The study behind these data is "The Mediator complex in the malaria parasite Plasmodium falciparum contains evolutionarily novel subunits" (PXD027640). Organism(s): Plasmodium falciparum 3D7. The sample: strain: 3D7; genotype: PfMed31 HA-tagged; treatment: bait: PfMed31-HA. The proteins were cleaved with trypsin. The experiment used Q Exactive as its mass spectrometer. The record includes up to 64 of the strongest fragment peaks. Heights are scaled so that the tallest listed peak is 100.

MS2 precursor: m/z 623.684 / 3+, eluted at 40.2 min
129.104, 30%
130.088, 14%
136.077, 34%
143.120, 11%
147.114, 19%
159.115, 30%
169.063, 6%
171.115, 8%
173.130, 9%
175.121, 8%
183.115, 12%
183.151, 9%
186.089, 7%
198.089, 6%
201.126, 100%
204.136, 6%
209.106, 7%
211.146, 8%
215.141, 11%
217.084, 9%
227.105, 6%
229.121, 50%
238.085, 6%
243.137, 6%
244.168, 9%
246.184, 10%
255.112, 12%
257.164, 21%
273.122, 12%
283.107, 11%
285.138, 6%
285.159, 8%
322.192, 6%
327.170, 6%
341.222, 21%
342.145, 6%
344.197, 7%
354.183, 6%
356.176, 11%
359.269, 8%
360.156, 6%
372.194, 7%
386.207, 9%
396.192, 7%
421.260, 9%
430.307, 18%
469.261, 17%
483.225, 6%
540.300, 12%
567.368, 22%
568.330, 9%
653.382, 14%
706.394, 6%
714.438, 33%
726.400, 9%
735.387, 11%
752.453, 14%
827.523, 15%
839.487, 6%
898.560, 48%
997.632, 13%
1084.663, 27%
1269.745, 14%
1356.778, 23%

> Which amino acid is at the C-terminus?
It is lysine (K).

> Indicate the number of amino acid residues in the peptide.
Length: 19 residues.

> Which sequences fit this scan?
- VEGGGLSGQSVAIFHALVK (90%)

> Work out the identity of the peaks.
201.126 a_2, 229.121 b_2, 898.560 y_8, 714.438 y_6, 129.104 y_1-H2O, 1084.663 y_10, 1356.778 y_13, 567.368 y_5, 147.114 y_1, 430.307 y_4, 469.261 internal AIFH, 827.523 y_7, 130.088 y_1-NH3, 1269.745 y_12, 997.632 y_9, 273.122 internal SGQ, 255.112 internal SGQ-H2O, 143.120 internal GL-CO, 356.176 internal FHA, 246.184 y_2, 386.207 internal LSGQ, 421.260 internal HALV, 359.269 y_3, 285.159 internal GGGL, 171.115 internal GL, 186.089 internal GQ, 209.106 internal HA, 372.194 internal GQSV, 285.138 internal FH, 322.192 internal HAL, 360.156 internal SGQS

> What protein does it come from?
30S ribosomal protein S9, putative (PF3D7_1413400, Q8ILW1), residues 579 to 597.

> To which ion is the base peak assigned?
That's a_2 at m/z 201.126, in other words the first 2 residues (VE), charge 1+, minus CO.

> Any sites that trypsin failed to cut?
No.